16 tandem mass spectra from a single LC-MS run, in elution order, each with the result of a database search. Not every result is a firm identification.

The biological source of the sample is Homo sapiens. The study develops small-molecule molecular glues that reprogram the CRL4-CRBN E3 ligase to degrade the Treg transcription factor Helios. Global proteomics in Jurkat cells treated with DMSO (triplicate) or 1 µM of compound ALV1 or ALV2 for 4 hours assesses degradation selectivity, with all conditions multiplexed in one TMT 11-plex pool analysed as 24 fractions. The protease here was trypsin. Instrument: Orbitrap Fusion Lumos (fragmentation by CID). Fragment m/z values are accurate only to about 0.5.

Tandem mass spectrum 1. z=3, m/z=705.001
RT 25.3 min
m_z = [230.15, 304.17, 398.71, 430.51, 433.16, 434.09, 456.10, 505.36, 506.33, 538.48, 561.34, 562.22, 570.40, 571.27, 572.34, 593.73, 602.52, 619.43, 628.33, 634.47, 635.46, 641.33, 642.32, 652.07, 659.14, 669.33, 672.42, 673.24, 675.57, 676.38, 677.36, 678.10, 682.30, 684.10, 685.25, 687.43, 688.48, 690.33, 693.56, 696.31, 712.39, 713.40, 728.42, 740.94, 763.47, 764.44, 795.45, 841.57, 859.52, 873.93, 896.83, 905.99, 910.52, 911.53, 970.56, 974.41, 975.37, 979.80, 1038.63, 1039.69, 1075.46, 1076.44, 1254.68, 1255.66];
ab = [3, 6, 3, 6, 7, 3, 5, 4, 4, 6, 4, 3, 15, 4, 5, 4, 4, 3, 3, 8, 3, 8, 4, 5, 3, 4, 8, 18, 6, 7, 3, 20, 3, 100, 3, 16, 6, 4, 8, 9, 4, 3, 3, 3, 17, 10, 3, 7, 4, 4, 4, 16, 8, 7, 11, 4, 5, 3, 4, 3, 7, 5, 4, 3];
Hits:
- K(tmt)FEEFQTDM(ox)AAHEER [95%]
PTMs: a TMT 6/10/11-plex tag on K1 and oxidation on M9
Peak assignments:
304.17  y2+
433.16  y3+
434.09  y3+ M+1
505.36  b2+
538.48  y9++
570.40  b7++ or y4+
602.52  y10++
634.47  b3+
635.46  b3+ M+1
641.33  y5+
642.32  y5+ M+1
712.39  y6+
763.47  b4+
764.44  b4+ M+1
859.52  y7+
910.52  b5+
974.41  y8+
1038.63  b6+
1075.46  y9+
1076.44  y9+ M+1
1254.68  b8+
1255.66  b8+ M+1

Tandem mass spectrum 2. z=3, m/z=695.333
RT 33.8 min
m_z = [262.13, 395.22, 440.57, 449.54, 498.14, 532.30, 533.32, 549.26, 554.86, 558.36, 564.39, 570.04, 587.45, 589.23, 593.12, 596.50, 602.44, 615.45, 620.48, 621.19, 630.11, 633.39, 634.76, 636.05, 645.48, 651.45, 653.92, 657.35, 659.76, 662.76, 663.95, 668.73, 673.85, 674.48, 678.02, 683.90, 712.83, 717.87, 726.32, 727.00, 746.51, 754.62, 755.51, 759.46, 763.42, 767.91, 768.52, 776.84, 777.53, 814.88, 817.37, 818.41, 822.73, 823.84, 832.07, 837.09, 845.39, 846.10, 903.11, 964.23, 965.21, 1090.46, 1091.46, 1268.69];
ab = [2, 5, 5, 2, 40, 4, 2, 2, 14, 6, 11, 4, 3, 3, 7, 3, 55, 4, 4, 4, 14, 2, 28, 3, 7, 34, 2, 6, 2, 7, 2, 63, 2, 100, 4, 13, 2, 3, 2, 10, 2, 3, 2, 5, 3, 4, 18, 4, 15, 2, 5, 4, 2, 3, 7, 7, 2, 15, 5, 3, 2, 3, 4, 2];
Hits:
- (tmt)-K(tmt)YEDIC(cam)PSTHNM(ox)D [98%]
PTMs: a TMT 6/10/11-plex tag on the N-terminus, a TMT 6/10/11-plex tag on K1, carbamidomethylation on C6 and oxidation on M12
Peak assignments:
395.22  y3+
498.14  b4++
532.30  y4+
533.32  y4+ M+1
564.39  b10+++
587.45  b1+
633.39  y5+
634.76  b6++
651.45  b12+++
726.32  b8++
776.84  b9++
817.37  y7+
845.39  b10++
1090.46  y9+

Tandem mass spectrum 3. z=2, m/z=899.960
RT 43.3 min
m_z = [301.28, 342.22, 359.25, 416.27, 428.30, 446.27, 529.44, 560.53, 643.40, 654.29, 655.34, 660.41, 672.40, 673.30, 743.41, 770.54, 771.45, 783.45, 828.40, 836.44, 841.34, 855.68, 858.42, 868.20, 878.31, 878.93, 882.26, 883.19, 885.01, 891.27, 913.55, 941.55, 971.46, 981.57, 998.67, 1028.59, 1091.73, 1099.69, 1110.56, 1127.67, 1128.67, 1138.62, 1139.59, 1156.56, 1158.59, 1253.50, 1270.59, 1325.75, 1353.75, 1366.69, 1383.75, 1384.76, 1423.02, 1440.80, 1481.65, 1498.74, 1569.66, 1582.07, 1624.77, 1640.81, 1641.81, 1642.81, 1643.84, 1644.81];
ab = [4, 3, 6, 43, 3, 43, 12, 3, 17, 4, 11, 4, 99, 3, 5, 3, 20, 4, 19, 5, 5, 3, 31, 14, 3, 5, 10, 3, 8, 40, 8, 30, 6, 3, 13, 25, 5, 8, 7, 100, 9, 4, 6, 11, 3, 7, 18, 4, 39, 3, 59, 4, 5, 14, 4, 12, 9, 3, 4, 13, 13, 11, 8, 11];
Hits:
- (tmt)-ADLNQGIGEPQ(deam)SPSR [98%]
PTMs: a TMT 6/10/11-plex tag on the N-terminus and deamidation on Q11
Peak assignments:
301.28  b1+
342.22  y3-NH3+
359.25  y3+
416.27  b2+
428.30  y4-H2O+
446.27  y4+
529.44  b3+
643.40  b4+
654.29  y6-H2O+
655.34  y6-NH3+
672.40  y6+
673.30  y6+ M+1
743.41  a5+
771.45  b5+
783.45  y7-H2O+
828.40  b6+
841.34  y8-NH3+
858.42  y8+
891.27  p-H2O++
913.55  a7+
941.55  b7+
971.46  y9+
981.57  b8-NH3+
998.67  b8+
1028.59  y10+
1099.69  a9+
1110.56  b9-NH3+
1127.67  b9+
1128.67  b9+ M+1
1138.62  y11-H2O+
1139.59  y11-NH3+
1156.56  y11+
1270.59  y12+
1325.75  a11+
1353.75  b11+
1366.69  y13-NH3+
1383.75  y13+
1384.76  y13+ M+1
1440.80  b12+
1481.65  y14-NH3+
1498.74  y14+
1624.77  b14+

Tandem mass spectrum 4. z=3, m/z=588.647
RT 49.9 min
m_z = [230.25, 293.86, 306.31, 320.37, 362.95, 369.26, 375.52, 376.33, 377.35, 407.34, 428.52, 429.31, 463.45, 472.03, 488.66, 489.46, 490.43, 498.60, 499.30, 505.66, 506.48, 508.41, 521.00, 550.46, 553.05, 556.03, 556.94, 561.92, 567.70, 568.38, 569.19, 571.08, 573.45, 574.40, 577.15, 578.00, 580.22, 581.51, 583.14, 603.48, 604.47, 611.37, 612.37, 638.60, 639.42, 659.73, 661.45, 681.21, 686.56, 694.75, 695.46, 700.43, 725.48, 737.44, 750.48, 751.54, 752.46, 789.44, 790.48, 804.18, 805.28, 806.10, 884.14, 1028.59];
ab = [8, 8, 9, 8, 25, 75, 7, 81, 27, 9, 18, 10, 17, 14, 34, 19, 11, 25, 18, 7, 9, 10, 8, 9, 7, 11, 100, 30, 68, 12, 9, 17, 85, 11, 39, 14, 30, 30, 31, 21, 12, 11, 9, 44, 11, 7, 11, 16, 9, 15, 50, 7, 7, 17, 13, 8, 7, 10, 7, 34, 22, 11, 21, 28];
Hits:
- (tmt)-EDHLMSAM(ox)NIK(tmt) selected as M+1 [98%]
PTMs: a TMT 6/10/11-plex tag on the N-terminus, oxidation on M8 and a TMT 6/10/11-plex tag on K11
Peak assignments:
306.31  b3++
362.95  b4++
376.33  y1+
377.35  y1+ M+1
428.52  b5++
472.03  b6++
577.15  y8++
603.48  y3+
611.37  b3+
750.48  y4+
751.54  y4+ M+1

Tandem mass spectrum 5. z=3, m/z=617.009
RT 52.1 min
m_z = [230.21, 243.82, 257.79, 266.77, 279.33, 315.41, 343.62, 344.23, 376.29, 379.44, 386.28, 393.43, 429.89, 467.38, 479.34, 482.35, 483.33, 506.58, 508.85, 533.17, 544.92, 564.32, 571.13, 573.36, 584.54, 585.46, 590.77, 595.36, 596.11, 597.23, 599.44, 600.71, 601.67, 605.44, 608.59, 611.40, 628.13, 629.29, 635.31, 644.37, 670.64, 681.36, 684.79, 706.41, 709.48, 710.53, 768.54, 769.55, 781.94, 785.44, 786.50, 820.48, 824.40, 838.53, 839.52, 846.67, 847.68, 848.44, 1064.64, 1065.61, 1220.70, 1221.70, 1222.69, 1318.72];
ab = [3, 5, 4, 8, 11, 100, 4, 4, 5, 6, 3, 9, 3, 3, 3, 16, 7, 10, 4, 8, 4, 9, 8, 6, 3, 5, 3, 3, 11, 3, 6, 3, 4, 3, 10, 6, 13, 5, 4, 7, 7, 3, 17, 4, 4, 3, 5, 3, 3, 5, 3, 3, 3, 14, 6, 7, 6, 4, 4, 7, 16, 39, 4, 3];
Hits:
- (tmt)-RQN(deam)GVPEENLPPIR [99%]
PTMs: a TMT 6/10/11-plex tag on the N-terminus and deamidation on N3
Peak assignments:
315.41  b3++
386.28  b1+
393.43  b5++
482.35  y4+
483.33  y4+ M+1
506.58  b7++
571.13  b8++
595.36  y5+
628.13  b9++
684.79  b10++
709.48  y6+
768.54  b5-NH3+
785.44  b5+
786.50  b5+ M+1
838.53  y7+
839.52  y7+ M+1
1064.64  y9+
1220.70  y11+

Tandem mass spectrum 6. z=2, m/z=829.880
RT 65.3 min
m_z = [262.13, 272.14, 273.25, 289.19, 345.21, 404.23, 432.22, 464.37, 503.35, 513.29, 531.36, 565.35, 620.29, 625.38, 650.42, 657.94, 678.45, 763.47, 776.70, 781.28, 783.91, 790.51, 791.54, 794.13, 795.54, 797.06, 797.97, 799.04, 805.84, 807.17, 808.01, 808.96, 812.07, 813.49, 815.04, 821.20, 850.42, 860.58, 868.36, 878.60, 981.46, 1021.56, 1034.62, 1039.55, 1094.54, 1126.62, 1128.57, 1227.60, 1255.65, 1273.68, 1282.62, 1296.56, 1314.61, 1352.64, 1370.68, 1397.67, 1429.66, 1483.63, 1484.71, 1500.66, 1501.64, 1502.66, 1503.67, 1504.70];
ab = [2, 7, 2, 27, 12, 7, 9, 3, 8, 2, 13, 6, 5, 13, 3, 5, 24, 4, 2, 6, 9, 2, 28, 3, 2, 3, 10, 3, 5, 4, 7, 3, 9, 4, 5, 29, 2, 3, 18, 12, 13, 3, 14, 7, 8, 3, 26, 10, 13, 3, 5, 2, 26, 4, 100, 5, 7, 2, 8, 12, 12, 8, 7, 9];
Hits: not identified

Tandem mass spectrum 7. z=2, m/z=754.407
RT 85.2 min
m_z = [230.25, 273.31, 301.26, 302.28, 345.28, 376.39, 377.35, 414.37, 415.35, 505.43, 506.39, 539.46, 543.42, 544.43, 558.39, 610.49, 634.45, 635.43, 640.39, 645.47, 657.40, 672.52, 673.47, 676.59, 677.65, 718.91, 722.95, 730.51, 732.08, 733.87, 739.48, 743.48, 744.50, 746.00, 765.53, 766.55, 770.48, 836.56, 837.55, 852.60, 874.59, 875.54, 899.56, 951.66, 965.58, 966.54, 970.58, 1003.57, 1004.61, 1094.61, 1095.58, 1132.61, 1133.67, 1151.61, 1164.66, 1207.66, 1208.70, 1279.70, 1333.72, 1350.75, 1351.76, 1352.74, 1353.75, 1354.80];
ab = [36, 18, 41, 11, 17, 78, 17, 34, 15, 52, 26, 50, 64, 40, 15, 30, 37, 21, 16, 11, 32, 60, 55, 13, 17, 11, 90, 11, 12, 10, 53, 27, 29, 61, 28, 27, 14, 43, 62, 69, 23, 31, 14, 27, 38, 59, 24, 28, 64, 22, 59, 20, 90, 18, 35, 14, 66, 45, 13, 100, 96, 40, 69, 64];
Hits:
- (tmt)-ALEEAMEQ(deam)K(tmt) [99%]
PTMs: a TMT 6/10/11-plex tag on the N-terminus, deamidation on Q8 and a TMT 6/10/11-plex tag on K9
Peak assignments:
273.31  a1+
301.26  b1+
376.39  y1+
377.35  y1+ M+1
414.37  b2+
505.43  y2+
543.42  b3+
634.45  y3+
672.52  b4+
743.48  b5+
765.53  y4+
836.56  y5+
874.59  b6+
965.58  y6+
1003.57  b7+
1094.61  y7+
1132.61  b8+
1207.66  y8+

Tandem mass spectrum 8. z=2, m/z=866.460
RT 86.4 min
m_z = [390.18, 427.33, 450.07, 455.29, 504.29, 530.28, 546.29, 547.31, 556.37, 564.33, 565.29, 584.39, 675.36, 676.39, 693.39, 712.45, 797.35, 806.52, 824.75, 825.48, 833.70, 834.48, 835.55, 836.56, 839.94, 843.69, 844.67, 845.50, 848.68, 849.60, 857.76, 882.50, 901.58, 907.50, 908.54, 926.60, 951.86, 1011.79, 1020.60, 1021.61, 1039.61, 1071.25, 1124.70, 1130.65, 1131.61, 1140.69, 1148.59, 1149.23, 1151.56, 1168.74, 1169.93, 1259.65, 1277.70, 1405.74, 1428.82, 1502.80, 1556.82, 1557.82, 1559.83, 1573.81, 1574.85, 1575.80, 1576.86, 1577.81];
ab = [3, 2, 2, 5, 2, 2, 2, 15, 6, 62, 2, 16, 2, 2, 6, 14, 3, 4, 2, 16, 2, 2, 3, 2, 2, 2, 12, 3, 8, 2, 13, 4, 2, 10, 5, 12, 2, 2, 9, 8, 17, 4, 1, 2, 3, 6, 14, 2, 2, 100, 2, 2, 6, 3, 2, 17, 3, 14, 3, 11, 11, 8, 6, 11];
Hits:
- (tmt)-PQEQLTLEPYER [99%]
PTMs: a TMT 6/10/11-plex tag on the N-terminus
Peak assignments:
427.33  a2+
455.29  b2+
546.29  y4-H2O+
547.31  y4-NH3+
556.37  a3+
564.33  y4+
565.29  y4+ M+1
584.39  b3+
675.36  y5-H2O+
693.39  y5+
712.45  b4+
806.52  y6+
825.48  b5+
857.76  p-H2O++
907.50  y7+
926.60  b6+
1020.60  y8+
1039.61  b7+
1130.65  y9-H2O+
1131.61  y9-NH3+
1140.69  a8+
1148.59  y9+
1168.74  b8+
1169.93  b8+ M+1
1259.65  y10-H2O+
1277.70  y10+
1405.74  y11+
1428.82  b10+
1557.82  b11+

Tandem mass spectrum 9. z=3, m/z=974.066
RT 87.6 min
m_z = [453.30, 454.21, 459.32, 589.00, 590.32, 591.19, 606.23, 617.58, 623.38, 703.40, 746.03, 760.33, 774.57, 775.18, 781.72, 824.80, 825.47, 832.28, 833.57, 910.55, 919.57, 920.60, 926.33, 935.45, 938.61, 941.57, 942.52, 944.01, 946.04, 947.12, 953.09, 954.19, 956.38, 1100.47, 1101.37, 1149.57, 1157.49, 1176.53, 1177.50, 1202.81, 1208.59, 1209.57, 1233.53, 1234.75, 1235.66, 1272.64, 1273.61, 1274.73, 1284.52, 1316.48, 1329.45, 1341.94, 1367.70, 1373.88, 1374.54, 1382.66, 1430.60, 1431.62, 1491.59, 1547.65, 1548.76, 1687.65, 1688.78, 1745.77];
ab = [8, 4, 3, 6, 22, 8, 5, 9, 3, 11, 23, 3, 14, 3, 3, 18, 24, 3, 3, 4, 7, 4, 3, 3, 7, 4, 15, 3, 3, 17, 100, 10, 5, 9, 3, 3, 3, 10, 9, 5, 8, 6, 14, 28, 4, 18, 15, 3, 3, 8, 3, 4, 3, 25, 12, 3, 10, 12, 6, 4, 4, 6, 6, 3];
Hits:
- (tmt)-DNFW(diox)EM(ox)GDTGPC(cam)GPC(cam)SEIHYDR [80%]
Peak assignments:
453.30  y3+
459.32  b2+
590.32  y4+
591.19  y4+ M+1
606.23  b3+
617.58  y10++
703.40  y5+
746.03  y12++
774.57  y13++
824.80  y14++
919.57  y7+
920.60  y7+ M+1
935.45  b5-H2O+
1100.47  b6+
1101.37  b6+ M+1
1157.49  b7+
1176.53  y9+
1177.50  y9+ M+1
1233.53  y10+
1234.75  b19++
1272.64  b8+
1273.61  b8+ M+1
1316.48  b20++
1373.88  b21++
1430.60  b10+
1431.62  b10+ M+1
1547.65  y13+
1548.76  y13+ M+1
1687.65  b12+
1688.78  b12+ M+1
1745.77  y15-H2O+

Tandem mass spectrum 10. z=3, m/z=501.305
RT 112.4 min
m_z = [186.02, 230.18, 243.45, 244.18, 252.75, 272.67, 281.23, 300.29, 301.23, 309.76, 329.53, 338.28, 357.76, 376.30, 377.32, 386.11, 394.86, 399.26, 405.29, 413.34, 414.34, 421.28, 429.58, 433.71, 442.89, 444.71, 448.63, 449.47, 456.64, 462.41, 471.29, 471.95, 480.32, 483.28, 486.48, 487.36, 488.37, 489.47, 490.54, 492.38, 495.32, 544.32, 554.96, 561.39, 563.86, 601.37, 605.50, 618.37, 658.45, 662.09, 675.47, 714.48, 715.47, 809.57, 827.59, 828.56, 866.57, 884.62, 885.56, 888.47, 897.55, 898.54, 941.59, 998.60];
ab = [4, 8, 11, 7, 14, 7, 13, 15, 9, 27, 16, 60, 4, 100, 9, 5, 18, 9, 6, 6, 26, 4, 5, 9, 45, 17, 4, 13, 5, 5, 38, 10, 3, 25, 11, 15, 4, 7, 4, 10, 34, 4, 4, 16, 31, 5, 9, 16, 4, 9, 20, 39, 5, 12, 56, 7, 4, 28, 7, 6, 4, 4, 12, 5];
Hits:
- (tmt)-ILEEIGGGQK(tmt) [99%]
PTMs: a TMT 6/10/11-plex tag on the N-terminus and a TMT 6/10/11-plex tag on K10
Peak assignments:
252.75  y2++
281.23  y3++
309.76  y4++
338.28  y5++
376.30  y1+
377.32  y1+ M+1
394.86  y6++
405.29  b5-H2O++
414.34  b5++
442.89  b6++
462.41  b7-H2O++
471.29  b7++
487.36  y2-NH3+
488.37  y2-NH3+ M+1
495.32  p-H2O+++
554.96  b9-H2O++
561.39  y3+
563.86  b9++
601.37  y4-NH3+
618.37  y4+
658.45  y5-NH3+
675.47  y5+
714.48  b4+
715.47  b4+ M+1
809.57  b5-H2O+
827.59  b5+
828.56  b5+ M+1
866.57  b6-H2O+
884.62  b6+
885.56  b6+ M+1
941.59  b7+
998.60  b8+

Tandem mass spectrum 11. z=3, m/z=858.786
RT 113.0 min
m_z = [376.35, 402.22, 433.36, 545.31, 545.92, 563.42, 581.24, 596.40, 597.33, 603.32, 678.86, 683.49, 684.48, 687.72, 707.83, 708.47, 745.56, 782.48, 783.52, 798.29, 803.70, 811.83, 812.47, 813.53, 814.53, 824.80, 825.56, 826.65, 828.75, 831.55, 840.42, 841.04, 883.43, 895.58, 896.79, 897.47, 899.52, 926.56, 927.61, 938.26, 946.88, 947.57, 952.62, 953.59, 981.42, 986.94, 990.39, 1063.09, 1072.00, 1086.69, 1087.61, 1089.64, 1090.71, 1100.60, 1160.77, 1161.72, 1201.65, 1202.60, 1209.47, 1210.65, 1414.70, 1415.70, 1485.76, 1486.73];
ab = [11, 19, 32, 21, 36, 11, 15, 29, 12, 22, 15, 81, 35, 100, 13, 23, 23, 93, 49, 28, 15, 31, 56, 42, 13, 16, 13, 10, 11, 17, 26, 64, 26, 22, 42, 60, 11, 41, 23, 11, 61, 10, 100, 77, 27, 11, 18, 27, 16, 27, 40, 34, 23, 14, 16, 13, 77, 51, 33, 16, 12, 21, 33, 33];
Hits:
- (tmt)-GDSGGPLLC(cam)N(deam)NVAHGIVSYGK(tmt) [85%]
- (tmt)-GDSGGPLLC(cam)NN(deam)VAHGIVSYGK(tmt) [10%]
Localization is not certain.
PTMs: a TMT 6/10/11-plex tag on the N-terminus, carbamidomethylation on C9, deamidation on N10 and a TMT 6/10/11-plex tag on K21
Peak assignments (top candidate):
376.35  y1+
402.22  b2+
433.36  y2+
545.31  y8++
596.40  y3+
597.33  y3+ M+1
603.32  b5+
683.49  y4+
684.48  y4+ M+1
687.72  y11++
707.83  b12++
782.48  y5+
783.52  y5+ M+1
811.83  b14++
831.55  b15-H2O++
840.42  b15++
895.58  y6+
896.79  b16++
926.56  b8+
927.61  b8+ M+1
938.26  y15++
946.88  b17++
952.62  y7+
953.59  y7+ M+1
986.94  y16++
990.39  b18++
1072.00  b19++
1086.69  b9+
1089.64  y8+
1090.71  y8+ M+1
1160.77  y9+
1161.72  y9+ M+1
1201.65  b10+
1202.60  b10+ M+1
1414.70  b12+
1485.76  b13+
1486.73  b13+ M+1

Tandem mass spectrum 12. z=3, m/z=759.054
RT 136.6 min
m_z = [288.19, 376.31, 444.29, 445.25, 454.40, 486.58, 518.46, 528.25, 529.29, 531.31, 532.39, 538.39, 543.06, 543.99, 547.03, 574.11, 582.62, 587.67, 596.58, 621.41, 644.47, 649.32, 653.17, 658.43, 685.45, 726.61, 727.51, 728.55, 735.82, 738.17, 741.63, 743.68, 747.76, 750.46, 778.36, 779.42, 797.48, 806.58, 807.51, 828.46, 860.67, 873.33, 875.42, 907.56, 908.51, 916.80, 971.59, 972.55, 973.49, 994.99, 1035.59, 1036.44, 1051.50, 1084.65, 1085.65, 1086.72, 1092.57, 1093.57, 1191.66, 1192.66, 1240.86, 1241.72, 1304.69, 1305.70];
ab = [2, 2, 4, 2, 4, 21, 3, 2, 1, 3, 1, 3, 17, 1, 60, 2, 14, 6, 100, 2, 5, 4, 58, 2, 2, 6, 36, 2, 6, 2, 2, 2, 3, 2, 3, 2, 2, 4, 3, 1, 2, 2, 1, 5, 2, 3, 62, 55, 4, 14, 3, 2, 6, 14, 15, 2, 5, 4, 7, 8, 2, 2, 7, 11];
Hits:
- (tmt)-SC(cam)TAEEQGVLPDDLSGVIR [99%]
PTMs: a TMT 6/10/11-plex tag on the N-terminus and carbamidomethylation on C2
Peak assignments:
444.29  y4+
486.58  y9++
531.31  y5+
532.39  y5+ M+1
543.06  y10++
547.03  b8++
596.58  b9++
644.47  y6+
649.32  b4+
653.17  b10++
778.36  b5+
971.59  y9+
1035.59  b7+
1036.44  b7+ M+1
1084.65  y10+
1092.57  b8+
1093.57  b8+ M+1
1191.66  b9+
1304.69  b10+

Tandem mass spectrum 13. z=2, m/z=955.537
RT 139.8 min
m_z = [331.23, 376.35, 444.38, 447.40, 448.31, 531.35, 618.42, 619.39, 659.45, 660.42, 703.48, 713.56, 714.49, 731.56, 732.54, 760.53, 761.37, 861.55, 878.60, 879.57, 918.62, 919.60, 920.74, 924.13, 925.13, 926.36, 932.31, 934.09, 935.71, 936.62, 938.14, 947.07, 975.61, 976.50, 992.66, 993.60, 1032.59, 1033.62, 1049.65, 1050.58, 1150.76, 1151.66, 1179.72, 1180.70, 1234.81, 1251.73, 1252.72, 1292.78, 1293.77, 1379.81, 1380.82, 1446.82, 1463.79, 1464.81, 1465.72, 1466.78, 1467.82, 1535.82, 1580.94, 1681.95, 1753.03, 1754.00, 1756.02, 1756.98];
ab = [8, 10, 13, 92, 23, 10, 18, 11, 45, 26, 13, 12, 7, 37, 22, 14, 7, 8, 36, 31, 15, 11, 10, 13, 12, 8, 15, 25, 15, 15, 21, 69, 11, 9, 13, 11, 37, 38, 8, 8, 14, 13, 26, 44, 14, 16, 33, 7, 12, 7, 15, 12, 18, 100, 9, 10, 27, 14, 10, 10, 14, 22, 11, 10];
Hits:
- (tmt)-TISSLFGGGTTPDAK(tmt) [99%]
PTMs: a TMT 6/10/11-plex tag on the N-terminus and a TMT 6/10/11-plex tag on K15
Peak assignments:
331.23  b1+
376.35  y1+
444.38  b2+
447.40  y2+
448.31  y2+ M+1
531.35  b3+
618.42  b4+
659.45  y4+
703.48  a5+
713.56  b5-H2O+
731.56  b5+
732.54  b5+ M+1
760.53  y5+
761.37  y5+ M+1
861.55  y6+
878.60  b6+
918.62  y7+
919.60  y7+ M+1
935.71  b7+
975.61  y8+
992.66  b8+
1032.59  y9+
1049.65  b9+
1150.76  b10+
1151.66  b10+ M+1
1179.72  y10+
1251.73  b11+
1292.78  y11+
1379.81  y12+
1463.79  b13+
1466.78  y13+

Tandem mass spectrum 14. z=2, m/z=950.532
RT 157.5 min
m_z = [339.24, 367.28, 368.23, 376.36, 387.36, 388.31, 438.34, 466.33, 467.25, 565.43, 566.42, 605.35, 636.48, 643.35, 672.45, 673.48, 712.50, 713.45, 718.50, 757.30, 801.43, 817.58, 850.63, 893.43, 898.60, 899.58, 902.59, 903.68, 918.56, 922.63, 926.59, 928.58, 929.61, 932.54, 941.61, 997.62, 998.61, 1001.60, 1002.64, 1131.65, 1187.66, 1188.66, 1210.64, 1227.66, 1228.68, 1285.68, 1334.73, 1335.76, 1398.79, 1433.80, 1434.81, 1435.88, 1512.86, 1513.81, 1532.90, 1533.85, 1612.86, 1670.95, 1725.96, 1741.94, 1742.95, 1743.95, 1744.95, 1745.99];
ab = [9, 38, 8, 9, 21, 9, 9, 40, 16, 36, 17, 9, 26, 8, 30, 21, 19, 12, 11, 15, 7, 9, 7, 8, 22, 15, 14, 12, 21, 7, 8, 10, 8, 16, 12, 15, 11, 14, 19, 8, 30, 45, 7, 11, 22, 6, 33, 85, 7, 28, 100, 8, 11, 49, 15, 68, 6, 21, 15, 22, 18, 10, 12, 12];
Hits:
- (tmt)-HVVFGEVTEGLDVLR selected as M+1 [99%]
PTMs: a TMT 6/10/11-plex tag on the N-terminus
Peak assignments:
339.24  a1+
367.28  b1+
368.23  b1+ M+1
387.36  y3+
438.34  a2+
466.33  b2+
467.25  b2+ M+1
565.43  b3+
566.42  b3+ M+1
672.45  y6+
712.50  b4+
801.43  y7+
898.60  b6+
899.58  b6+ M+1
902.59  y8+
997.62  b7+
998.61  b7+ M+1
1001.60  y9+
1187.66  y11+
1210.64  b9-NH3+
1227.66  b9+
1334.73  y12+
1433.80  y13+
1512.86  b12+
1532.90  y14+

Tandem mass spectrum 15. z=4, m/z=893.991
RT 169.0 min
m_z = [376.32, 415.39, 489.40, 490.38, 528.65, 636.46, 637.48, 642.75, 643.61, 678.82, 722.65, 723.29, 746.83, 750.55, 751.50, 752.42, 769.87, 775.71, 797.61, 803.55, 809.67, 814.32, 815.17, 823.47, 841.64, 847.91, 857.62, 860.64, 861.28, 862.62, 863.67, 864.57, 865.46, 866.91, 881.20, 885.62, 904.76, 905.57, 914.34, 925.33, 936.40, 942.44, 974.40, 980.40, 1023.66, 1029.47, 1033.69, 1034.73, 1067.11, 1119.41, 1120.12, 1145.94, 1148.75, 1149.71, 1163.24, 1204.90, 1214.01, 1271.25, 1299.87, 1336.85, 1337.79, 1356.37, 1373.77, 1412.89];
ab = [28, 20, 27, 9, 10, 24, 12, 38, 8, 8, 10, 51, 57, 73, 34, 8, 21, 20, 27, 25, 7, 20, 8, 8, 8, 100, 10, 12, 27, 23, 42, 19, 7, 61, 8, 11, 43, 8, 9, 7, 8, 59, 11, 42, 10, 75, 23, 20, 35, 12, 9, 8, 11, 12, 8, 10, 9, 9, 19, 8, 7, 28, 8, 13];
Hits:
- (tmt)-K(tmt)IEPELDGSAQVTSHDASTN(deam)GLINFIK(tmt) [50%]
- (tmt)-K(tmt)IEPELDGSAQVTSHDASTNGLIN(deam)FIK(tmt) [35%]
Localization is not certain.
Peak assignments (top candidate):
376.32  y1+
415.39  b3++
489.40  y2+
490.38  y2+ M+1
528.65  b5++
636.46  y3+
637.48  y3+ M+1
642.75  b7++
746.83  b17+++
750.55  y4+
751.50  y4+ M+1
775.71  b18+++
847.91  b20+++
863.67  y5+
864.57  y5+ M+1
866.91  b21+++
914.34  b13++
1033.69  y7+
1119.41  b17++
1145.94  y20++
1148.75  y8+
1336.85  y10+
1337.79  y10+ M+1

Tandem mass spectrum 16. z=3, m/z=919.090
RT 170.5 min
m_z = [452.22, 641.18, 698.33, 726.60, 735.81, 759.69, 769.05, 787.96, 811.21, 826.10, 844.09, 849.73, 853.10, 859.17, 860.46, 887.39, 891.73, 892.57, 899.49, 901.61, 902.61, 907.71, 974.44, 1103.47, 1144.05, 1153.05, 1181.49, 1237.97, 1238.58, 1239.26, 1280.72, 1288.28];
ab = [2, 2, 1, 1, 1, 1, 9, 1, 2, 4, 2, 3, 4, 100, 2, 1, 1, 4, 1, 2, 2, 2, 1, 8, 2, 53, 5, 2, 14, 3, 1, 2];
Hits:
- (tmt)-YGEVEEMNVC(cam)DNLGDHLVGNVY [80%]
Peak assignments:
769.05  b11-H2O++ or b18+++
1103.47  b17++
1181.49  b8+